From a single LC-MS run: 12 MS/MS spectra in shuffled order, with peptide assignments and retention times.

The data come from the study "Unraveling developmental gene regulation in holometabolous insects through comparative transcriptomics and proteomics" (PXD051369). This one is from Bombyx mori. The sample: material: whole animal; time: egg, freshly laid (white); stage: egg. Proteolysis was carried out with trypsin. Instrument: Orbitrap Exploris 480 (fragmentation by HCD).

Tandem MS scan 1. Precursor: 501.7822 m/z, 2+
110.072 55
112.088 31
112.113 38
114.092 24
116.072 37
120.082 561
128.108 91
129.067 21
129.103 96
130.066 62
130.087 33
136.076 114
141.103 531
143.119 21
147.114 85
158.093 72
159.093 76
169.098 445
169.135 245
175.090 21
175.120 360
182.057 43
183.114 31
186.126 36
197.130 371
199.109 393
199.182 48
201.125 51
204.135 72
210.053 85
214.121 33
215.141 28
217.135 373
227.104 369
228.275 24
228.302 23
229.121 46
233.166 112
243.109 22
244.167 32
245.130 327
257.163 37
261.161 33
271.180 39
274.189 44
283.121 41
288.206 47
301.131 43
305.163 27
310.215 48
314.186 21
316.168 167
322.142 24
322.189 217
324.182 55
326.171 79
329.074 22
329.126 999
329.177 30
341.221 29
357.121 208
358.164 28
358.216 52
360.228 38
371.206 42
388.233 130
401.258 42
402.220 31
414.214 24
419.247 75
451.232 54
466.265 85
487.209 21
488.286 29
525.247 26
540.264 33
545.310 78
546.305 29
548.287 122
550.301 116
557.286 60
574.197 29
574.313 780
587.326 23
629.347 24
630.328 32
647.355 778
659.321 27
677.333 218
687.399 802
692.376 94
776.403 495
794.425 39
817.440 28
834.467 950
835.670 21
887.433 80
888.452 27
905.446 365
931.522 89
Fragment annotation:
* 175.120 = y1 +R
* 274.189 = y2 +V
* 388.233 = y3 +N
* 574.313 = y4 +W
* 687.399 = y5 +I
* 834.467 = y6 +F
* 931.522 = y7 +P
* 466.265 = y7^2
* 169.098 = b2 +AP
* 316.168 = b3 +F
* 158.093 = y1-NH3
* 257.163 = y2-NH3
* 371.206 = y3-NH3
* 557.286 = y4-NH3
* 817.440 = y6-NH3
* 141.103 = a2
* 358.216 = int. PFI
* 414.214 = int. IWN
* 112.088 = immonium R-NH3
* 120.082 = immonium F
* 159.093 = immonium W
Candidate: APFIWNVR, 99%
Eluted at 93.5 min

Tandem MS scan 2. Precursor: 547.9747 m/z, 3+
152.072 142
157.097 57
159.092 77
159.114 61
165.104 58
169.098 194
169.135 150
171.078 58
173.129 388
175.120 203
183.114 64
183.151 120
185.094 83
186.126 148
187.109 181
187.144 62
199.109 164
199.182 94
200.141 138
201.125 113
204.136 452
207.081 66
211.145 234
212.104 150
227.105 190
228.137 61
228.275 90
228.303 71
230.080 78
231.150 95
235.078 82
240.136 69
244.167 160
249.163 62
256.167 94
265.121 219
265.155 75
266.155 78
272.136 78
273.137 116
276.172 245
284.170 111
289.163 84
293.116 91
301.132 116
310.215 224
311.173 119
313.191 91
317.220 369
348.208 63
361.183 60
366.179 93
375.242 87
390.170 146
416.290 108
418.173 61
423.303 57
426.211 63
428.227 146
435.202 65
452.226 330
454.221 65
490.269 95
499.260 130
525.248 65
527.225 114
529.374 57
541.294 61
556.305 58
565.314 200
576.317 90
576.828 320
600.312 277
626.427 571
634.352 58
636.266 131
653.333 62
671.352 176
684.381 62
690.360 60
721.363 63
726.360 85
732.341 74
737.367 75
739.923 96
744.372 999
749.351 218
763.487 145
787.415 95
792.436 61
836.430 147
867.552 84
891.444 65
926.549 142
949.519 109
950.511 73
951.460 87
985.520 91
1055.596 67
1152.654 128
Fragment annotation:
* 204.136 = y2 +GK
* 317.220 = y3 +I
* 159.114 = y3^2
* 416.290 = y4 +V
* 529.374 = y5 +L
* 626.427 = y6 +P
* 763.487 = y7 +H
* 926.549 = y8 +Y
* 1055.596 = y9 +E
* 1152.654 = y10 +P
* 576.828 = y10^2
* 276.172 = b2 +FK
* 375.242 = b3 +V
* 490.269 = b4 +D
* 186.126 = y2-H2O
* 187.109 = y2-NH3
* 310.215 = int. PLV
* 348.208 = int. HPL
* 390.170 = int. PEY
* 527.225 = int. PEYH
* 737.367 = int. PEYHPL
Candidate: FKVDPEYHPLVIGK, 99%
Eluted at 77.2 min

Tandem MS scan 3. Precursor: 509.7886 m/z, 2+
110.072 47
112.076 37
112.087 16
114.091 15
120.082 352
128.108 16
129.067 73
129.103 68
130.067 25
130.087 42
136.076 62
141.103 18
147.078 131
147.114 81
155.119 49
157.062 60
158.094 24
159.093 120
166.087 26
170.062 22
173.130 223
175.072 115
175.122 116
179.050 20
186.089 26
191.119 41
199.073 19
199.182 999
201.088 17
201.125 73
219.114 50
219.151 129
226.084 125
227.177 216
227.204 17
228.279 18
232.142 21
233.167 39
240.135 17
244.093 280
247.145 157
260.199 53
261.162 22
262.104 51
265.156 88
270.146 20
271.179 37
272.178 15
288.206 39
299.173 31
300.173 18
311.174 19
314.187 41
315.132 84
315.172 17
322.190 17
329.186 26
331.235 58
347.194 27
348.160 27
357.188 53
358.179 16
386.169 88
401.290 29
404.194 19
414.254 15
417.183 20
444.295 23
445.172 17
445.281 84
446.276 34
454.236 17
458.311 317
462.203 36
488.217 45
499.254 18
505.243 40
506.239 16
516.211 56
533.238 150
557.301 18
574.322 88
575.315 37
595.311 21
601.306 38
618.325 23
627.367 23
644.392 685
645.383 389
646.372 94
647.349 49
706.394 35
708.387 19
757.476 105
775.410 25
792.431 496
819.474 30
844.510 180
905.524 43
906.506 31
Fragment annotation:
* 175.122 = y1 +R
* 288.206 = y2 +L
* 401.290 = y3 +I
* 458.311 = y4 +G
* 644.392 = y5 +W
* 757.476 = y6 +I
* 844.510 = y7 +S
* 175.072 = b2 +SS
* 262.104 = b3 +S
* 158.094 = y1-NH3
* 271.179 = y2-NH3
* 627.367 = y5-NH3
* 314.187 = y5-NH3^2
* 157.062 = b2-H2O
* 244.093 = b3-H2O
* 147.078 = a2
* 112.087 = immonium R-NH3
* 159.093 = immonium W
Candidate: SSSIWGILR, 99%
Further peaks fit a co-eluting peptide: LIFAENAIK [z=2] - y1 147.114, b2 227.177, y2 260.199, y3 331.235, b4 445.281, y5 574.322, y7 792.431
Eluted at 100.5 min

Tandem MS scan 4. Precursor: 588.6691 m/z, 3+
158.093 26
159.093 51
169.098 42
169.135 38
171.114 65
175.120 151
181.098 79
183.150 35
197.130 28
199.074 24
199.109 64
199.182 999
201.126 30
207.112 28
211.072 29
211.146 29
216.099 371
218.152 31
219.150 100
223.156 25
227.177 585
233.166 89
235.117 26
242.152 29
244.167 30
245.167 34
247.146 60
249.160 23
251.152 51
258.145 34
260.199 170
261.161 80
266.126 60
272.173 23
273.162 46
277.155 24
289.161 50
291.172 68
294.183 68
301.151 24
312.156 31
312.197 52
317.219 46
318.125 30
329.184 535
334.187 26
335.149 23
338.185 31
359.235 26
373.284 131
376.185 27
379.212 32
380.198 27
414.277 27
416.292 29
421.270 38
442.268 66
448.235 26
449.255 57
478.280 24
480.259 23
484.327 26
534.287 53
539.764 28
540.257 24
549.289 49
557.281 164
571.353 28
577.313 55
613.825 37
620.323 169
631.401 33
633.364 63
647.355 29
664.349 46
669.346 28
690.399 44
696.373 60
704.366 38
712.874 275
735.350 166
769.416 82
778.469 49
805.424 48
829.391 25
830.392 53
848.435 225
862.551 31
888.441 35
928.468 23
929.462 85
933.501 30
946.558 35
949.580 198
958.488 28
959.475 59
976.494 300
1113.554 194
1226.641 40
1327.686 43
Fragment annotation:
* 175.120 = y1 +R
* 335.149 = y2 +C[Carbamidomethyl]
* 448.235 = y3 +L
* 549.289 = y4 +T
* 620.323 = y5 +A
* 735.350 = y6 +D
* 848.435 = y7 +I
* 976.494 = y8 +Q
* 1113.554 = y9 +H
* 557.281 = y9^2
* 1226.641 = y10 +L
* 613.825 = y10^2
* 1327.686 = y11 +T
* 664.349 = y11^2
* 712.874 = y12^2 +P
* 769.416 = y13^2 +L
* 227.177 = b2 +IL
* 158.093 = y1-NH3
* 318.125 = y2-NH3
* 958.488 = y8-H2O
* 959.475 = y8-NH3
* 704.366 = y12-NH3^2
* 199.182 = a2
* 171.114 = int. PT-CO
* 181.098 = int. PT-H2O
* 183.150 = int. LP-CO
* 199.109 = int. PT
* 211.146 = int. LP
* 223.156 = int. LH-CO
* 242.152 = int. QI
* 251.152 = int. LH
* 266.126 = int. HQ
* 379.212 = int. LHQ
* 449.255 = int. PTLH
* 480.259 = int. TLHQ
* 577.313 = int. PTLHQ
* 690.399 = int. PTLHQI
Candidate: ILLPTLHQIDATLC[Carbamidomethyl]R, 99%
Eluted at 106.1 min

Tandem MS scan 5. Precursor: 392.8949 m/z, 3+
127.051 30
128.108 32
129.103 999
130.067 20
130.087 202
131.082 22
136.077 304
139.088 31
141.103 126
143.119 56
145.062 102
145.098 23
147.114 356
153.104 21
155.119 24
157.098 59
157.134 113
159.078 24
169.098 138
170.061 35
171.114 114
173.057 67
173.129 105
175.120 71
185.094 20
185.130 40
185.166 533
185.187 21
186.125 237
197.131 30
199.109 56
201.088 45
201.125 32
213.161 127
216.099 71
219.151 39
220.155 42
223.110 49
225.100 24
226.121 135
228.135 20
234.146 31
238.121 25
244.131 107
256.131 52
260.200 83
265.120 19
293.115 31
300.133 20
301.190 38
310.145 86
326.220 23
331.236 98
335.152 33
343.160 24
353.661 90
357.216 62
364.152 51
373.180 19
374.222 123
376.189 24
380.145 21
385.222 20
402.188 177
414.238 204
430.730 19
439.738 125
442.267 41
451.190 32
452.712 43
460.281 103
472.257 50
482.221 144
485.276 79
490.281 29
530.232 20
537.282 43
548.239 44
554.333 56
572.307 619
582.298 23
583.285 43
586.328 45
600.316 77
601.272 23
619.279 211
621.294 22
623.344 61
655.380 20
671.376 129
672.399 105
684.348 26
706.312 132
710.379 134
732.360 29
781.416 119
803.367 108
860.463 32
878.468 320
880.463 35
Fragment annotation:
* 147.114 = y1 +K
* 260.200 = y2 +I
* 331.236 = y3 +A
* 460.281 = y4 +E
* 623.344 = y5 +Y
* 710.379 = y6 +S
* 781.416 = y7 +A
* 878.468 = y8 +P
* 439.738 = y8^2
* 171.114 = b2 +LG
* 554.333 = b6
* 129.103 = y1-H2O
* 130.087 = y1-NH3
* 442.267 = y4-H2O
* 860.463 = y8-H2O
* 430.730 = y8-H2O^2
* 153.104 = b2-H2O
* 141.103 = b3-H2O^2
* 143.119 = a2
* 238.121 = int. PAS-H2O
* 256.131 = int. PAS
* 364.152 = int. YEA
* 548.239 = int. PASYE
* 619.279 = int. PASYEA
* 136.077 = immonium Y
Candidate: LGKPASYEAIK, 99%
Eluted at 43.3 min

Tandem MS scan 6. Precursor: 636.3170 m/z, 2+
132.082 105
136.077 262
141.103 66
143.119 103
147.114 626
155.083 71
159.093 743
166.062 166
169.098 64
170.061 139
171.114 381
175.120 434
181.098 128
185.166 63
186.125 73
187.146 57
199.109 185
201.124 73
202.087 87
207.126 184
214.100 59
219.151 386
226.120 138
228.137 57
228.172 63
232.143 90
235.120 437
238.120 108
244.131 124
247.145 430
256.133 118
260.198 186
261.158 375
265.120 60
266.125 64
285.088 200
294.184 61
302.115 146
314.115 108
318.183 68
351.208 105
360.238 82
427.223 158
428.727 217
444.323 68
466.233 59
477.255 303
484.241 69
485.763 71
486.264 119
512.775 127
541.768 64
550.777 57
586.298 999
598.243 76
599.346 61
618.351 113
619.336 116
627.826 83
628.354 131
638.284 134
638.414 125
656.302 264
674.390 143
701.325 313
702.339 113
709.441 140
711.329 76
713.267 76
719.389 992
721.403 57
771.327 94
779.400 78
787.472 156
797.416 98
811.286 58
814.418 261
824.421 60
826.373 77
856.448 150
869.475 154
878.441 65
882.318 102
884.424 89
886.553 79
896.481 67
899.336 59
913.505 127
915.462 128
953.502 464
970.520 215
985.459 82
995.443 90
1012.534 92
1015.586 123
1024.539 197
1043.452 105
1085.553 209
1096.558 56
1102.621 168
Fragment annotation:
* 147.114 = y1 +K
* 260.198 = y2 +L
* 444.323 = y4 +AI
* 709.441 = y7 +AGH
* 869.475 = y8 +C[Carbamidomethyl]
* 970.520 = y9 +T
* 485.763 = y9^2
* 1085.553 = y10 +D
* 302.115 = b2 +WD
* 953.502 = y9-NH3
* 477.255 = y9-NH3^2
* 266.125 = int. AGH
* 159.093 = immonium W
Candidate: WDTC[Carbamidomethyl]AGHAILK, 99%
Eluted at 57.4 min

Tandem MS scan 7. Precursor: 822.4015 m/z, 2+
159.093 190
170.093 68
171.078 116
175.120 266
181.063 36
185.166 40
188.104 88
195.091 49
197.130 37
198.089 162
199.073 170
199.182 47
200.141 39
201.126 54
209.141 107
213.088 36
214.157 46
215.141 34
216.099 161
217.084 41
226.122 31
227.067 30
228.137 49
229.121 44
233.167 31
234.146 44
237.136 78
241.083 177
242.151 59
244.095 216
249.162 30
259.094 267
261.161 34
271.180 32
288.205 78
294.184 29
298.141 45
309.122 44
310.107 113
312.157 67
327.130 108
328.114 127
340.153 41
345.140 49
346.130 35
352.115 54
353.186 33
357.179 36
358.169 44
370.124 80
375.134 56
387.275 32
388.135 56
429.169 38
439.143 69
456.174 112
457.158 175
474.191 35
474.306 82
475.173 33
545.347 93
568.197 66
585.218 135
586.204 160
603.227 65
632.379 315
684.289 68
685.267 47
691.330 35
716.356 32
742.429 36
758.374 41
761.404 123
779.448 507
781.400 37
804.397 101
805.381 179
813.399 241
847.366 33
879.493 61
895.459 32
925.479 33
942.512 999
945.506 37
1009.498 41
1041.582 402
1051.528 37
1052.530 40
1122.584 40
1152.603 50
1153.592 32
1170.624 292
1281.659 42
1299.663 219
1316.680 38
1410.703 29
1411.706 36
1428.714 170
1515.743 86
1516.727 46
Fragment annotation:
* 175.120 = y1 +R
* 288.205 = y2 +L
* 387.275 = y3 +V
* 474.306 = y4 +S
* 545.347 = y5 +A
* 632.379 = y6 +S
* 779.448 = y7 +F
* 942.512 = y8 +Y
* 1041.582 = y9 +V
* 1170.624 = y10 +E
* 1299.663 = y11 +E
* 1428.714 = y12 +E
* 1515.743 = y13 +S
* 758.374 = y13^2
* 216.099 = b2 +QS
* 345.140 = b3 +E
* 474.191 = b4 +E
* 603.227 = b5 +E
* 271.180 = y2-NH3
* 925.479 = y8-NH3
* 1152.603 = y10-H2O
* 1153.592 = y10-NH3
* 1281.659 = y11-H2O
* 1410.703 = y12-H2O
* 198.089 = b2-H2O
* 199.073 = b2-NH3
* 327.130 = b3-H2O
* 328.114 = b3-NH3
* 456.174 = b4-H2O
* 457.158 = b4-NH3
* 585.218 = b5-H2O
* 586.204 = b5-NH3
* 684.289 = b6-H2O
* 685.267 = b6-NH3
* 188.104 = a2
* 813.399 = prec-H2O^2
* 201.126 = int. EV-CO
* 217.084 = int. SE
* 229.121 = int. EV
* 241.083 = int. EE-H2O
* 259.094 = int. EE
* 388.135 = int. EEE
* 475.173 = int. SEEE
* 1411.706 = y12-H2O 13C
Candidate: QSEEEVYFSASVLR, 99%
Eluted at 92.8 min

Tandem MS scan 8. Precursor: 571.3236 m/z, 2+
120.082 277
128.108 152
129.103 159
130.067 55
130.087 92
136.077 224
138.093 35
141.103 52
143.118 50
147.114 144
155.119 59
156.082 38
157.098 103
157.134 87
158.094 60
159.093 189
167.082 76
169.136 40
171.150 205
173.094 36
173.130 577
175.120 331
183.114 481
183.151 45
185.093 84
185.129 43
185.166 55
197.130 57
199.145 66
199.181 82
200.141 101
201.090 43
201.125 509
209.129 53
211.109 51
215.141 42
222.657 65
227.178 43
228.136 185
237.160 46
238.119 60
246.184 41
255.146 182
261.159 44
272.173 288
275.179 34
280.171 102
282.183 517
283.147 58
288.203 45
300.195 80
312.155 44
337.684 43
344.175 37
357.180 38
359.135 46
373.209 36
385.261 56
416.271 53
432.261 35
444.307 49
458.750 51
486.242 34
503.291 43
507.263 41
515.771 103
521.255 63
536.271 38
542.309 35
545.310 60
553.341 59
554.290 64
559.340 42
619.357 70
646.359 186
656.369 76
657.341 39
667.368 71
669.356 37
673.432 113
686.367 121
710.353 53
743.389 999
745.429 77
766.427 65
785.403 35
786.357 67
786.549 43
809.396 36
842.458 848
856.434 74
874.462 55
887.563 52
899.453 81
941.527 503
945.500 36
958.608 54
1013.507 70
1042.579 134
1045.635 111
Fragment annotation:
* 175.120 = y1 +R
* 272.173 = y2 +P
* 385.261 = y3 +I
* 686.367 = y5 +DW
* 743.389 = y6 +G
* 842.458 = y7 +V
* 941.527 = y8 +V
* 1042.579 = y9 +T
* 201.125 = b2 +VT
* 300.195 = b3 +V
* 158.094 = y1-NH3
* 255.146 = y2-NH3
* 183.114 = b2-H2O
* 282.183 = b3-H2O
* 173.130 = a2
* 129.103 = int. VG-CO
* 157.098 = int. VG
* 171.150 = int. VV-CO
* 199.145 = int. VV
* 359.135 = int. GDW
* 159.093 = immonium W
Candidate: VTVVGDWIPR, 99%
Eluted at 95.3 min

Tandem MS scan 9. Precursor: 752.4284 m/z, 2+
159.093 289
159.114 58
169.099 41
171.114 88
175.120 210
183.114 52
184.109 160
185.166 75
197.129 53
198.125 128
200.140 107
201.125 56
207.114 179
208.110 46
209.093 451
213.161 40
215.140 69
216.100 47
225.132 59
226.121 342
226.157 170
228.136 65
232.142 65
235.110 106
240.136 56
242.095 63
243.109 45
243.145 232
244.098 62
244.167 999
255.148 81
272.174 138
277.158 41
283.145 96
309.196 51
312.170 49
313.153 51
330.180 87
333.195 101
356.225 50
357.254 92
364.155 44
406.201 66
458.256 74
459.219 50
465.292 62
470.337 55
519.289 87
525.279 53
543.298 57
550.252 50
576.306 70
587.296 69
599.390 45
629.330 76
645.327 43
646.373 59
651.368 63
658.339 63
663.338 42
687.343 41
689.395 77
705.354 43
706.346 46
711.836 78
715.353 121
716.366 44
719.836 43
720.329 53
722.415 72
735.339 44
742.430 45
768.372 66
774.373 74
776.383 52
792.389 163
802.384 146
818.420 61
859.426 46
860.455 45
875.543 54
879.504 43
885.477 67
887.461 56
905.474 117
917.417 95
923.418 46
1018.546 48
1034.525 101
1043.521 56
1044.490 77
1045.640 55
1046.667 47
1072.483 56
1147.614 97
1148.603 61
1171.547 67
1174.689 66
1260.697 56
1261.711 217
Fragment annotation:
* 244.167 = y2 +PK
* 357.254 = y3 +L
* 470.337 = y4 +L
* 599.390 = y5 +E
* 875.543 = y7 +YI
* 1045.640 = y9 +GL
* 1174.689 = y10 +E
* 1261.711 = y11 +S
* 243.145 = b2 +NK
* 330.180 = b3 +S
* 459.219 = b4 +E
* 629.330 = b6 +GL
* 792.389 = b7 +Y
* 905.474 = b8 +I
* 1034.525 = b9 +E
* 1147.614 = b10 +L
* 1260.697 = b11 +L
* 226.157 = y2-H2O
* 225.132 = b2-H2O
* 226.121 = b2-NH3
* 312.170 = b3-H2O
* 313.153 = b3-NH3
* 774.373 = b7-H2O
* 887.461 = b8-H2O
* 406.201 = int. YIE
* 519.289 = int. LYIE
Candidate: NKSEGLYIELLPK, 99%
Eluted at 93.9 min

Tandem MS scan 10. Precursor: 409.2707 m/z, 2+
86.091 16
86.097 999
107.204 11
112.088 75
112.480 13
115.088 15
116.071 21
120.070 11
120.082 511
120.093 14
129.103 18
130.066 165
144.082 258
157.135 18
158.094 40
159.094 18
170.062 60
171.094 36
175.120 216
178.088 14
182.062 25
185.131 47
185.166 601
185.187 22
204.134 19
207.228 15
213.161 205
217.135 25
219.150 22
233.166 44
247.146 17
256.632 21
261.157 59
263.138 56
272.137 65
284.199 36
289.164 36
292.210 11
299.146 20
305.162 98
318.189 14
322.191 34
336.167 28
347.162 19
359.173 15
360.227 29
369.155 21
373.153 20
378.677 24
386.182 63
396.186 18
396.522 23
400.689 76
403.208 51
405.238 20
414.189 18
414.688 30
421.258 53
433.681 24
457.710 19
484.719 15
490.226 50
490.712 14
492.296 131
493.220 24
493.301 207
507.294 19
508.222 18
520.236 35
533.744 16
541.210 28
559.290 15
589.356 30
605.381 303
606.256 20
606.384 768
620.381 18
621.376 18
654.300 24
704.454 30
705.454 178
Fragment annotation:
* 175.120 = y1 +R
* 322.191 = y2 +F
* 421.258 = y3 +V
* 492.296 = y4 +A
* 605.381 = y5 +L
* 704.454 = y6 +V
* 213.161 = b2 +IV
* 158.094 = y1-NH3
* 305.162 = y2-NH3
* 185.166 = a2
* 157.135 = int. LA-CO
* 185.131 = int. LA
* 219.150 = int. VF-CO
* 247.146 = int. VF
* 284.199 = int. VLA
* 86.097 = immonium L/I
* 112.088 = immonium R-NH3
* 120.082 = immonium F
Candidate: IVLAVFR, 99%
Eluted at 90.8 min

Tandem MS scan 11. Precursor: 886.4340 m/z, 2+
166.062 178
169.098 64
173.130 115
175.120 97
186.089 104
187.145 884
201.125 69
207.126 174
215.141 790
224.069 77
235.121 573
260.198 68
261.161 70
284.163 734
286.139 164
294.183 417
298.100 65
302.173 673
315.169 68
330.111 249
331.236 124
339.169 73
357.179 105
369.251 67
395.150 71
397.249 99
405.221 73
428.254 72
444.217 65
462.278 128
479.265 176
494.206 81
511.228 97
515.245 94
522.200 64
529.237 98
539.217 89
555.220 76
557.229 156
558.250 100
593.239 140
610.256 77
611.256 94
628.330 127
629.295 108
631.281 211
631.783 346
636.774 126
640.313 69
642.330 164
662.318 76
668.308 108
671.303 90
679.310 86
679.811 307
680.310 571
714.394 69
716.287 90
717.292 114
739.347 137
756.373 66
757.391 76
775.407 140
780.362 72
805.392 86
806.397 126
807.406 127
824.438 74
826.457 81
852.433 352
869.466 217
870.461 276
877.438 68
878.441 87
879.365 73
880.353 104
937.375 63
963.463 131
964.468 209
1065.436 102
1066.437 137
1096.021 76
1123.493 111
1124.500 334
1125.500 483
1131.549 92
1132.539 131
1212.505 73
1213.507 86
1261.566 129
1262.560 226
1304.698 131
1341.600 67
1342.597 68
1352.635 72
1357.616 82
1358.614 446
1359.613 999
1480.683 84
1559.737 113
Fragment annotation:
* 294.183 = y2 +FK
* 479.265 = y4 +GQ
* 642.330 = y5 +Y
* 805.392 = y6 +Y
* 963.463 = y8 +SA
* 1123.493 = y9 +C[Carbamidomethyl]
* 1357.616 = y11 +PH
* 679.310 = y11^2
* 215.141 = b2 +TL
* 302.173 = b3 +S
* 405.221 = y3-NH3
* 284.163 = b3-H2O
* 397.249 = b4-H2O
* 187.145 = a2
* 395.150 = int. PHC[Carbamidomethyl]
* 716.287 = int. PHC[Carbamidomethyl]SAY
Candidate: TLSLPHC[Carbamidomethyl]SAYYGQFK, 99%
Eluted at 79.1 min

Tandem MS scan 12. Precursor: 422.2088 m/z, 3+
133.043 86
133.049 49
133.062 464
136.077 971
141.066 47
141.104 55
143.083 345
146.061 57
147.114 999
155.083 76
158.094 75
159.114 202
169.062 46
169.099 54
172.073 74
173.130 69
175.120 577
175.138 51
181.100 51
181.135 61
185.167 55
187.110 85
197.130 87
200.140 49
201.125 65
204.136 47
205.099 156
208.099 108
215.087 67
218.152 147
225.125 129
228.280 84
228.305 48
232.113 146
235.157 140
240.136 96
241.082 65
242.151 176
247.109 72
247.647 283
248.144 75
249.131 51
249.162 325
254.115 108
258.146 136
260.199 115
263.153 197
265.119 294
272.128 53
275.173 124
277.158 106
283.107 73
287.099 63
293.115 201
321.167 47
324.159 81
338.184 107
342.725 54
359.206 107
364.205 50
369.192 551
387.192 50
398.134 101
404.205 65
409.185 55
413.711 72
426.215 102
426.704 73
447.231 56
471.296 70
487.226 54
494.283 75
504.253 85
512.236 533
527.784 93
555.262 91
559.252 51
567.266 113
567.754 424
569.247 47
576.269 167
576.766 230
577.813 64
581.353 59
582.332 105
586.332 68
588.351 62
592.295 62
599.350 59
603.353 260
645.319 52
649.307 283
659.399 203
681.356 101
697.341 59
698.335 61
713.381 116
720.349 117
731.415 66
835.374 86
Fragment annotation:
* 175.120 = y1 +R
* 338.184 = y2 +Y
* 494.283 = y3 +R
* 247.647 = y3^2
* 369.192 = y6^2 +AGD
* 426.704 = y7^2 +D
* 512.236 = y9^2 +GN
* 576.269 = y10^2 +Q
* 242.151 = b2 +IQ
* 158.094 = y1-NH3
* 649.307 = y5-NH3
* 720.349 = y6-NH3
* 835.374 = y7-NH3
* 567.266 = y10-H2O^2
* 567.754 = y10-NH3^2
* 225.125 = b2-NH3
* 287.099 = int. GND
* 136.077 = immonium Y
* 576.766 = y10^2 13C
Candidate: IQGNDAGDRYR, 99%
Eluted at 23.1 min